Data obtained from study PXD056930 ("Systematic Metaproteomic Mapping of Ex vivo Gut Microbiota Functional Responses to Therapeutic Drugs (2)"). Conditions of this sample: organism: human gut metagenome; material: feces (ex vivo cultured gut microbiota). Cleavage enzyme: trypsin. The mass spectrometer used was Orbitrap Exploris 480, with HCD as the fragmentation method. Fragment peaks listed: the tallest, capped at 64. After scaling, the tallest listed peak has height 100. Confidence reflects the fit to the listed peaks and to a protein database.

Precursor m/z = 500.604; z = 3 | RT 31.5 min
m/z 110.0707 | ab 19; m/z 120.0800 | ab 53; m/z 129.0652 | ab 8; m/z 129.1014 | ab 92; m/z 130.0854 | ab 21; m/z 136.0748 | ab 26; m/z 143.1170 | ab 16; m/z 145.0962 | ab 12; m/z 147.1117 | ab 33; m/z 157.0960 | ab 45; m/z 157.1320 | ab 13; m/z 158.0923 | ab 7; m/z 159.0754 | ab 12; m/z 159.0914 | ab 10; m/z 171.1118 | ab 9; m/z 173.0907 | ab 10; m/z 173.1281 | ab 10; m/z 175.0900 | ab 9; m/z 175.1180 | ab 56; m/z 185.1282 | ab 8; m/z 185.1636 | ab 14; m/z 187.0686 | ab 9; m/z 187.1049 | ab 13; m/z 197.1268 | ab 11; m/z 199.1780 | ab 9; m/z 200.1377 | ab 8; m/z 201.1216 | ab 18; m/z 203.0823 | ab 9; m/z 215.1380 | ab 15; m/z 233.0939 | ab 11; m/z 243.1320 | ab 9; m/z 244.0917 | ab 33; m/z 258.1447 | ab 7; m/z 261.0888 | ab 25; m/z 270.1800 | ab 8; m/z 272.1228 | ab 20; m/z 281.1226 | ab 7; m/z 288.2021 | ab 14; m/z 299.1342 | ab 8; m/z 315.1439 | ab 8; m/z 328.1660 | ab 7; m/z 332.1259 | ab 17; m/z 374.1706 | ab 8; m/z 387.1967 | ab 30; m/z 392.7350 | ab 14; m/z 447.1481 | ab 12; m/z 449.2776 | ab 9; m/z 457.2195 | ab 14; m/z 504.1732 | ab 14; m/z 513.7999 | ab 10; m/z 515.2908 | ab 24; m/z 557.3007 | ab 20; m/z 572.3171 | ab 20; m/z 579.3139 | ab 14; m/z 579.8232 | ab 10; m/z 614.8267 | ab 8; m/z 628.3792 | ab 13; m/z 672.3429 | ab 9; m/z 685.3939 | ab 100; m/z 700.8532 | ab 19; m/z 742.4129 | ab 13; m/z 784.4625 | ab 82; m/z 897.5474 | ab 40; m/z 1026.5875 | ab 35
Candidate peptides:
1. VGDAMEIVGIKPDR (strong)
Modifications: none; Share of listed intensity explained: 65%; Bonds covered: 12 of 13; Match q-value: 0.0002; Precursor neutral mass: 1498.790 Da; Order not shown by the fragments: P12-D13
Interpreted peaks:
175.1180  y1
387.1967  y3
515.2908  y4
628.3792  y5
685.3939  y6
784.4625  y7
392.7350  y7^2
897.5474  y8
449.2776  y8^2
1026.5875  y9
513.7999  y9^2
579.3139  y10^2
672.3429  y12^2
700.8532  y13^2
157.0960  b2
272.1228  b3
557.3007  b11^2
158.0923  y1-17
129.1014  a2
143.1170  int. GI-28
159.0754  int. DA-28
171.1118  int. GI
175.0900  int. AM-28
187.0686  int. DA
203.0823  int. AM
215.1380  int. EI-28
233.0939  int. ME-28
243.1320  int. EI
244.0917  int. GDA
261.0888  int. ME
270.1800  int. IVG
332.1259  int. AME
374.1706  int. MEI